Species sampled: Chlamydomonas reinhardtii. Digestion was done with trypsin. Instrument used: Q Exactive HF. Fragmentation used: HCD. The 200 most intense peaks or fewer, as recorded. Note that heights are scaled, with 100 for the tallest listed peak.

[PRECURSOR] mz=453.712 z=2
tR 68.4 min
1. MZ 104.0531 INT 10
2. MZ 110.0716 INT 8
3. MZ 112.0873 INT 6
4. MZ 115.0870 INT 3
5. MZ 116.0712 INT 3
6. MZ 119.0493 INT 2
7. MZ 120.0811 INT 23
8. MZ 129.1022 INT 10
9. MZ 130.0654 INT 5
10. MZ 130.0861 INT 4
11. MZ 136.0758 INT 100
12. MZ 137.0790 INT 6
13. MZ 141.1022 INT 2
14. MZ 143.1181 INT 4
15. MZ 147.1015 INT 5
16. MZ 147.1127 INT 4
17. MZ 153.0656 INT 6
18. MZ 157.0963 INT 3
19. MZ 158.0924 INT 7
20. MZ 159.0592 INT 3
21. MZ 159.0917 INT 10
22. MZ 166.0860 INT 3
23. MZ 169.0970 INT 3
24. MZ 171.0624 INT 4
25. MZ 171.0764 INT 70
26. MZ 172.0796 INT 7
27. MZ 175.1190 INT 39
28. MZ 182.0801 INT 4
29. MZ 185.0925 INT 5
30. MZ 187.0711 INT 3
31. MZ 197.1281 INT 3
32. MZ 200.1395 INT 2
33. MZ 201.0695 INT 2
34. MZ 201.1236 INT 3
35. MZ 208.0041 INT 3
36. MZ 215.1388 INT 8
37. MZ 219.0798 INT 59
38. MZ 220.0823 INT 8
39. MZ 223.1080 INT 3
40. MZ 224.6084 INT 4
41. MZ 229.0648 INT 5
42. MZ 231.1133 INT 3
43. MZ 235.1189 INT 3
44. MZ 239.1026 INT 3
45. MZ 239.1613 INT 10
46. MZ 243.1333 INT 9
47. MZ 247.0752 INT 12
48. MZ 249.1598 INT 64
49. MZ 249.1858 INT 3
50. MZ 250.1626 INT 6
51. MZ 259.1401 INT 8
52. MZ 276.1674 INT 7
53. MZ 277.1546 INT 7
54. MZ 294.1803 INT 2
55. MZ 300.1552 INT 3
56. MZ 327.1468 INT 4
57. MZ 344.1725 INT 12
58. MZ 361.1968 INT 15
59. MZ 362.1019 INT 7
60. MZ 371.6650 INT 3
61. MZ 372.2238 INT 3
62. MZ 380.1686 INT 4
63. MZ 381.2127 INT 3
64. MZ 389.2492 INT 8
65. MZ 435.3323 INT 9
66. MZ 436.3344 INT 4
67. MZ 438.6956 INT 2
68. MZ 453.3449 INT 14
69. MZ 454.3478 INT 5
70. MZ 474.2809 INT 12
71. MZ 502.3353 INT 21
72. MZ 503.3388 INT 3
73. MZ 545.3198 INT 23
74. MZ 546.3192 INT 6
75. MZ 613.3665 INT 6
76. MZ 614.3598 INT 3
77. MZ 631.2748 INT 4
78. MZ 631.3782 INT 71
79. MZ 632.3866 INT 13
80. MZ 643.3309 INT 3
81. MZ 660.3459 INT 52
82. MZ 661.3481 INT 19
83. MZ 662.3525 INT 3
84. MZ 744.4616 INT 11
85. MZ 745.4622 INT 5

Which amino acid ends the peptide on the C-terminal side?
Residue: arginine (R).

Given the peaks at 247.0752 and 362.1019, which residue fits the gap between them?
Delta = 115.0267; match: aspartate (D) (residue mass 115.0269).

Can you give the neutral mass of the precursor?
Taking the proton mass 1.00728 off the m/z and then multiplying by 2 gives 905.409 Da.

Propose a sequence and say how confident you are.
DMDAIWR
Probability correct: 99%

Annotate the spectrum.
* 104.05 = immonium M
* 112.09 = immonium R-NH3
* 158.09 = y1-NH3+
* 159.09 = immonium W
* 175.12 = y1+
* 219.08 = a2+
* 220.08 = a2+ 13C
* 229.06 = b2-H2O+
* 247.08 = b2+
* 300.16 = DAI internal
* 344.17 = y2-NH3+
* 361.20 = y2+
* 362.10 = b3+
* 474.28 = y3+
* 545.32 = y4+
* 546.32 = y4+ 13C
* 660.35 = y5+
* 661.35 = y5+ 13C
* 662.35 = y5+ 13C2

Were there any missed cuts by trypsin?
Zero missed sites.

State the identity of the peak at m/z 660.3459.
m/z 660.3459, ion y5+, the last 5 residues (DAIWR), charge 1+.

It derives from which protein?
Dynein axonemal heavy chain 7 (CHLRE_02g141606v5, A0A2K3E486), residues 1131 to 1137; number of other genes with the same peptide: 1.